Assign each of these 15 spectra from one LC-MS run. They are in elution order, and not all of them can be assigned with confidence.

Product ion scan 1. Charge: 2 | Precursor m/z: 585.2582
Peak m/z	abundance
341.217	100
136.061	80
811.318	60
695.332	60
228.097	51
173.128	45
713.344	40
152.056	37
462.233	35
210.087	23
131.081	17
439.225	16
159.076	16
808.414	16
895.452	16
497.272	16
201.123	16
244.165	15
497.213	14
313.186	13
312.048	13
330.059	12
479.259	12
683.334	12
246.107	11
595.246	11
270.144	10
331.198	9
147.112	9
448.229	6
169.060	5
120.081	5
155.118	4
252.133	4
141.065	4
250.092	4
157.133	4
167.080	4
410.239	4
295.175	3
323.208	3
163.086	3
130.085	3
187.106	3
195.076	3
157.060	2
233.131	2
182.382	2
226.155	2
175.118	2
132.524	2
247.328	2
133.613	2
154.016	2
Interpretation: ASSLSESS(+79.97)PPK, 80%; alternatively ASSLSES(+79.97)SPPK, 20%
Too few site-determining ions to place the modification firmly.
Fragment annotation, taking the likeliest candidate: [(130.085, "y1-NH3"), (131.081, "a2"), (141.065, "b2-H2O"), (147.112, "y1"), (159.076, "b2"), (173.128, "int(SL-CO)"), (201.123, "int(SL)"), (226.155, "y2-H2O"), (228.097, "b3-H2O"), (244.165, "y2"), (246.107, "b3"), (323.208, "y3-H2O"), (341.217, "y3"), (410.239, "y4-H3PO4"), (497.213, "y9-H2O++"), (497.272, "y5-H3PO4"), (595.246, "y5"), (713.344, "y7-H3PO4"), (811.318, "y7")]

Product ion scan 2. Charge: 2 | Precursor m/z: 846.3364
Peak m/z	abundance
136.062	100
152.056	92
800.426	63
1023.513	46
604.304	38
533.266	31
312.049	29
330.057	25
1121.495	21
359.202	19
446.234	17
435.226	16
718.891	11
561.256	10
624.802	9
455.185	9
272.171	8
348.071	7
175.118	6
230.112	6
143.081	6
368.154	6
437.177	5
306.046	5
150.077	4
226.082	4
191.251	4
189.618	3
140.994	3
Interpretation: AASSSS(+79.97)PGS(+79.97)PVASSPSR, 65%; alternatively AASS(+79.97)SSPGS(+79.97)PVASSPSR, 20%; alternatively AASSS(+79.97)SPGS(+79.97)PVASSPSR, 10%
Too few site-determining ions to place the modification firmly.
Fragment annotation, taking the likeliest candidate: [(143.081, "b2"), (175.118, "y1"), (230.112, "b3"), (359.202, "y3"), (435.226, "y9-H3PO4++"), (446.234, "y4"), (533.266, "y5"), (561.256, "y11++"), (604.304, "y6"), (800.426, "y8"), (1023.513, "y11-H3PO4"), (1121.495, "y11")]

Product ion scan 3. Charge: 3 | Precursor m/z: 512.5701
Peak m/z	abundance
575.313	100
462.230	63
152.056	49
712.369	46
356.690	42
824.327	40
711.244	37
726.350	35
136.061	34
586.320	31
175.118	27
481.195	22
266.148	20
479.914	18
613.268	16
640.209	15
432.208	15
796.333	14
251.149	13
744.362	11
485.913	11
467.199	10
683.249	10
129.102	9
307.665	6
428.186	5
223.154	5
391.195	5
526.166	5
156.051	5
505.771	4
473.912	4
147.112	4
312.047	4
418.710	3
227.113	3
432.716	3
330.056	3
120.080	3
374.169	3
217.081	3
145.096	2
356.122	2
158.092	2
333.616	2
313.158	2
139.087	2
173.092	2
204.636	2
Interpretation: SRS(+79.97)DNALHLASER, 75%; alternatively S(+79.97)RSDNALHLASER, 20%
Too few site-determining ions to place the modification firmly.
Fragment annotation, taking the likeliest candidate: [(158.092, "y1-NH3"), (175.118, "y1"), (217.081, "int(SE)"), (223.154, "int(LH-CO)"), (227.113, "b2-NH3"), (251.149, "int(LH)"), (313.158, "b3-H3PO4"), (356.122, "b6++"), (356.690, "y6++"), (374.169, "y3-NH3"), (391.195, "y3"), (428.186, "b4-H3PO4"), (432.208, "b8-H3PO4++"), (462.230, "y4"), (479.914, "parent-H3PO4+++"), (481.195, "b8++"), (505.771, "y9++"), (526.166, "b4"), (575.313, "y5"), (613.268, "b6-H3PO4"), (640.209, "b5"), (683.249, "a6"), (711.244, "b6"), (712.369, "y6"), (726.350, "b7-H3PO4"), (796.333, "a7"), (824.327, "b7")]

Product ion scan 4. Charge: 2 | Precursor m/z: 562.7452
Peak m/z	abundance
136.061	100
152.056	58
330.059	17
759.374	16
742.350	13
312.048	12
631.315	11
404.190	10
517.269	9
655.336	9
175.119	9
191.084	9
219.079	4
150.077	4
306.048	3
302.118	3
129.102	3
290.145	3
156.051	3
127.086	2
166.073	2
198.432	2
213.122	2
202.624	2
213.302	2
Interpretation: M(+15.99)AM(+15.99)QNLNDR, 99%
Fragment annotation: [(175.119, "y1"), (191.084, "a2"), (219.079, "b2"), (290.145, "y2"), (302.118, "b3-CH4SO"), (404.190, "y3"), (517.269, "y4"), (631.315, "y5"), (742.350, "y6-NH3"), (759.374, "y6")]

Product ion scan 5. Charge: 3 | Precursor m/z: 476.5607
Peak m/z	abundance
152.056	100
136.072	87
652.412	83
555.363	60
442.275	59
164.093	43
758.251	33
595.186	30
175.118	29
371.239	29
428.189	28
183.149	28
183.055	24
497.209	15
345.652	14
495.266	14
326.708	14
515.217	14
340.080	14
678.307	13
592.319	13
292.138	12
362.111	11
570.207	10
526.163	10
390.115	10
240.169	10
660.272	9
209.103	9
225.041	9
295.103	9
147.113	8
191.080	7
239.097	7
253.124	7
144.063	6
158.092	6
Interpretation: RS(+79.97)SDSYPLAPVR, 60%; alternatively RSS(+79.97)DSYPLAPVR, 35%
Too few site-determining ions to place the modification firmly.
Fragment annotation, taking the likeliest candidate: [(158.092, "y1-NH3"), (175.118, "y1"), (326.708, "y6++"), (371.239, "y3"), (428.189, "b4-H3PO4"), (442.275, "y4"), (515.217, "b5-H3PO4"), (526.163, "b4"), (555.363, "y5"), (595.186, "b5-H2O"), (652.412, "y6"), (758.251, "b6-H2O")]

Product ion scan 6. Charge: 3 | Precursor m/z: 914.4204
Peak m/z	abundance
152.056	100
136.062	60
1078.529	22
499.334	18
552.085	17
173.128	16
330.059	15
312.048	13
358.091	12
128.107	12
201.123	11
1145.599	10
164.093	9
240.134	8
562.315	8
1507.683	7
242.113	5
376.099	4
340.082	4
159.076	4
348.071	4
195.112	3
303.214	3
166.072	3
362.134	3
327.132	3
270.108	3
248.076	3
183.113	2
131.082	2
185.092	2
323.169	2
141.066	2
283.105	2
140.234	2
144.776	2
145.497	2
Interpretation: VTGTEGSSSTLVDYTSTSSTGGS(+79.97)PVRK, 35%; alternatively VTGTEGSSSTLVDYTSTSS(+79.97)TGGSPVRK, 5%; alternatively another sequence or form, 60%
Too few site-determining ions to place the modification firmly.
Fragment annotation, taking the likeliest candidate: [(173.128, "a2"), (183.113, "b2-H2O"), (201.123, "b2"), (240.134, "b3-H2O"), (303.214, "y2"), (499.334, "y4"), (1078.529, "y22-H3PO4++"), (1145.599, "y12-H3PO4"), (1507.683, "y14")]

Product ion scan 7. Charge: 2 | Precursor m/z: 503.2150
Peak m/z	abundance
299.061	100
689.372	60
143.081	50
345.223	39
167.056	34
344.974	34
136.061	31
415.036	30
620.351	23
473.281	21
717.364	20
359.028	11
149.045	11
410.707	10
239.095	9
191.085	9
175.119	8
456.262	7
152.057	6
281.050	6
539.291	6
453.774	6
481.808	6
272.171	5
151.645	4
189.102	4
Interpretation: SMS(+79.97)FQGIR, 98%
Fragment annotation: [(175.119, "y1"), (191.085, "a2"), (345.223, "y3"), (410.707, "y7-H3PO4++"), (456.262, "y4-NH3"), (473.281, "y4"), (620.351, "y5"), (689.372, "y6-H3PO4")]

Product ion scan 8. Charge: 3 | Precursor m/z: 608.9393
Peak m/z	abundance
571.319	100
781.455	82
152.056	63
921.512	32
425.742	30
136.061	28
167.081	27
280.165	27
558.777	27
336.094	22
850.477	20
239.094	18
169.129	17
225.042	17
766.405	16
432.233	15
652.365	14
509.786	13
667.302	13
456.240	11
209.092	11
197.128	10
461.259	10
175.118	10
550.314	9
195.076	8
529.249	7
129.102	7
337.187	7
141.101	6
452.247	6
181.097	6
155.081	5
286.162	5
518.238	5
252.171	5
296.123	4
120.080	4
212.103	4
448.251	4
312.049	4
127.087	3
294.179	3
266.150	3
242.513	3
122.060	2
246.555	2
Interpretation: EPPS(+79.97)PSETGPNSLGTFK, 55%; alternatively EPPSPSET(+79.97)GPNSLGTFK, 20%; alternatively EPPSPS(+79.97)ETGPNSLGTFK, 15%
Too few site-determining ions to place the modification firmly.
Fragment annotation, taking the likeliest candidate: [(120.080, "imm F"), (129.102, "y1-H2O"), (209.092, "b2-H2O"), (294.179, "y2"), (432.233, "y8++"), (452.247, "y4"), (652.365, "y6"), (766.405, "y7")]

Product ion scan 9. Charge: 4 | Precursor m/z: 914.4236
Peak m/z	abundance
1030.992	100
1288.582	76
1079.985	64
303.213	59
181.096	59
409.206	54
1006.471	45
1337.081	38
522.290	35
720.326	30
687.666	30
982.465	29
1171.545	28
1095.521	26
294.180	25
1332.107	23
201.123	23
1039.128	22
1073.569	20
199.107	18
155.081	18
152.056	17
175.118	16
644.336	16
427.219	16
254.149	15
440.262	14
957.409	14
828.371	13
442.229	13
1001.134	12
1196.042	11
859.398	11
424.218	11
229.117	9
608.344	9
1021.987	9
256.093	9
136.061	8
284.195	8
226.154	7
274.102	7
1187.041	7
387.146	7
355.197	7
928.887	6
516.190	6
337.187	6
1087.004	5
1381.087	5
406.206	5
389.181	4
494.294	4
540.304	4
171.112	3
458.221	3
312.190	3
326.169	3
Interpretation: DLPTIPGVTSPSSDEPPMEASQSHLRNS(+79.97)PEDKR, 55%; alternatively DLPTIPGVTSPSSDEPPMEASQS(+79.97)HLRNSPEDKR, 15%; alternatively DLPTIPGVTSPSSDEPPMEAS(+79.97)QSHLRNSPEDKR, 15%
Too few site-determining ions to place the modification firmly.
Fragment annotation, taking the likeliest candidate: [(155.081, "int(PG)"), (171.112, "int(PT-CO)"), (175.118, "y1"), (181.096, "int(PT-H2O)"), (199.107, "int(PT)"), (201.123, "a2"), (229.117, "b2"), (254.149, "int(PGV)"), (294.180, "int(LPT-H2O)"), (303.213, "y2"), (312.190, "int(LPT)"), (326.169, "b3"), (355.197, "int(PGVT)"), (409.206, "b4-H2O"), (427.219, "b4"), (442.229, "int(PGVTS)"), (516.190, "int(PSSDE)"), (522.290, "b5-H2O"), (540.304, "b5"), (644.336, "y5"), (720.326, "y18+++"), (982.465, "y17-H3PO4++"), (1030.992, "y18-H3PO4++"), (1039.128, "y28+++"), (1079.985, "y18++"), (1095.521, "y19-H3PO4++"), (1288.582, "y23-H3PO4++"), (1332.107, "y24-H3PO4++"), (1381.087, "y24++")]

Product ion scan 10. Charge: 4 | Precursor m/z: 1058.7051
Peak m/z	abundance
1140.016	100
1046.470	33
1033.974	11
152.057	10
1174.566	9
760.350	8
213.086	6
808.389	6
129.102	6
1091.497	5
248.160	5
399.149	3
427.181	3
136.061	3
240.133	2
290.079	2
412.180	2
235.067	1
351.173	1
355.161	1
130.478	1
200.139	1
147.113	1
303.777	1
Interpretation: EKDAES(+79.97)VEC(+57.02)PDADSLNIPDVDEEGYSIKPETNQNDTK, 30%; alternatively EKDAESVEC(+57.02)PDADS(+79.97)LNIPDVDEEGYSIKPETNQNDTK, 30%; alternatively another sequence or form, 40%
Too few site-determining ions to place the modification firmly.
Fragment annotation, taking the likeliest candidate: [(129.102, "y1-H2O"), (147.113, "y1"), (213.086, "int(PD)"), (240.133, "b2-H2O"), (248.160, "y2"), (290.079, "int(EC(+57.02))"), (355.161, "b3-H2O"), (399.149, "int(PDAD)"), (427.181, "b4-NH3"), (760.350, "y20+++"), (1033.974, "y18++"), (1046.470, "y9"), (1091.497, "y19++"), (1140.016, "y20++"), (1174.566, "y10")]

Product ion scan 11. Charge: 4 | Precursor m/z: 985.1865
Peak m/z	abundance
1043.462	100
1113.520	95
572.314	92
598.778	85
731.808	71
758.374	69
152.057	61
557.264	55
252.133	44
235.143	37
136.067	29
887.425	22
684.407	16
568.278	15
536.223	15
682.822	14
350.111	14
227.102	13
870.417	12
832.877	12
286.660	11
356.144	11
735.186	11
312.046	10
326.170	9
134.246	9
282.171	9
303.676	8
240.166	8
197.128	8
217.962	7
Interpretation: YVQPPEM(+15.99)IGPMRPEQFSDEVEPAT(+79.97)PEEGEPATQR, 30%; alternatively YVQPPEMIGPM(+15.99)RPEQFSDEVEPAT(+79.97)PEEGEPATQR, 30%; alternatively another sequence or form, 40%
Too few site-determining ions to place the modification firmly.
Fragment annotation, taking the likeliest candidate: [(227.102, "int(PE)"), (235.143, "a2"), (286.660, "y5++"), (326.170, "int(VEP)"), (350.111, "int(PAT(+79.97))"), (356.144, "int(PEE)"), (557.264, "y10++"), (568.278, "b5-NH3"), (572.314, "y5"), (598.778, "y11-H3PO4++"), (682.822, "y13-H3PO4++"), (731.808, "y13++"), (758.374, "y7"), (887.425, "y8"), (1113.520, "y10")]

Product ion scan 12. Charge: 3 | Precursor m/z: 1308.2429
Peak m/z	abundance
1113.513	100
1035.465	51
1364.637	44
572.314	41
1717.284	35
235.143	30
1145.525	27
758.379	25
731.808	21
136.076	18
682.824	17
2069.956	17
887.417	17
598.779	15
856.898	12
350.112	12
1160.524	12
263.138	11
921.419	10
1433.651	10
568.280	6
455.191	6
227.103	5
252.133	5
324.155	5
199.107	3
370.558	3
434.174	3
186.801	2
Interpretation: YVEPPEMIGPMRPEQFSDEVEPAT(+79.97)PEEGEPATQR, 90%
Fragment annotation: [(136.076, "imm Y"), (199.107, "int(EP-CO)"), (227.103, "int(EP)"), (235.143, "a2"), (263.138, "b2"), (324.155, "int(EPP)"), (350.112, "int(PAT(+79.97))"), (455.191, "int(PPEM)"), (568.280, "b5-H2O"), (572.314, "y5"), (598.779, "y11-H3PO4++"), (682.824, "y13-H3PO4++"), (731.808, "y13++"), (758.379, "y7"), (887.417, "y8"), (1113.513, "b10"), (1364.637, "y13-H3PO4"), (1433.651, "y26-H3PO4++"), (1717.284, "y31-H3PO4++")]

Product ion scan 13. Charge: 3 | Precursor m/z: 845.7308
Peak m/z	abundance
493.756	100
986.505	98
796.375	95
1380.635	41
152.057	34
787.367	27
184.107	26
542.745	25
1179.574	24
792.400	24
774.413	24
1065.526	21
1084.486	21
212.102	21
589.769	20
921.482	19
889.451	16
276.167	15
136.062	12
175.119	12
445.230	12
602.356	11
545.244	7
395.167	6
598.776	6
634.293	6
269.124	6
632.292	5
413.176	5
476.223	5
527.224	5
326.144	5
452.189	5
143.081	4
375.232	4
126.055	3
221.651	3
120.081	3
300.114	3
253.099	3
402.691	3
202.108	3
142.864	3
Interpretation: VSSSSGTTPFSSAAALPPGSYAS(+79.97)LGR, 45%; alternatively VSSSSGTTPFSSAAALPPGS(+79.97)YASLGR, 15%; alternatively another sequence or form, 40%
Too few site-determining ions to place the modification firmly.
Fragment annotation, taking the likeliest candidate: [(120.081, "imm F"), (143.081, "int(AA)"), (175.119, "y1"), (445.230, "y9-H3PO4++"), (493.756, "y10-H3PO4++"), (542.745, "y10++"), (792.400, "y8-H3PO4"), (889.451, "y9-H3PO4"), (986.505, "y10-H3PO4"), (1084.486, "y10"), (1179.574, "y11-H2O")]

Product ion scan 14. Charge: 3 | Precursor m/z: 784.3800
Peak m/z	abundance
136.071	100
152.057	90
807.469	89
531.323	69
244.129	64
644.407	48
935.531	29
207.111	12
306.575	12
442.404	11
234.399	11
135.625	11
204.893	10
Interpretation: YAGALRAS(+79.97)GEMASAQYITAALR, 30%; alternatively YAGALRASGEMAS(+79.97)AQYITAALR, 25%; alternatively Y(+79.97)AGALRASGEMASAQYITAALR, 10%; alternatively another sequence or form, 35%
Too few site-determining ions to place the modification firmly.
Fragment annotation, taking the likeliest candidate: [(207.111, "a2"), (244.129, "int(TAA)"), (531.323, "y5"), (644.407, "y6"), (807.469, "y7"), (935.531, "y8")]

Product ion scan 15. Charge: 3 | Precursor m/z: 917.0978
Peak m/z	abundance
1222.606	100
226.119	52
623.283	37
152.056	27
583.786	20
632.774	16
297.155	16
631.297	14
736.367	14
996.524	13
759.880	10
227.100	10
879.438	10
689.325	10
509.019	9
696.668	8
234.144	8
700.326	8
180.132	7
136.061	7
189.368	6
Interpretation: T(+79.97)PSYSISSTLNPQAPEFILGC(+57.02)TASK, 35%; alternatively TPSYS(+79.97)ISSTLNPQAPEFILGC(+57.02)TASK, 15%; alternatively TPS(+79.97)YSISSTLNPQAPEFILGC(+57.02)TASK, 10%; alternatively TPSYSISS(+79.97)TLNPQAPEFILGC(+57.02)TASK, 10%; alternatively another sequence or form, 30%
Too few site-determining ions to place the modification firmly.
Fragment annotation, taking the likeliest candidate: [(226.119, "int(PQ)"), (234.144, "y2"), (297.155, "int(PQA)"), (623.283, "y6"), (631.297, "b6-H3PO4"), (736.367, "y7"), (759.880, "y14++"), (996.524, "y9"), (1222.606, "y11")]

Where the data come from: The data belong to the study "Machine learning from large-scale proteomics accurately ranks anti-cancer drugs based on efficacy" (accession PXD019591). Derived from Homo sapiens. Recorded for this sample: material: cancer cell line. The protease here was trypsin. Source instrument: Q Exactive Plus.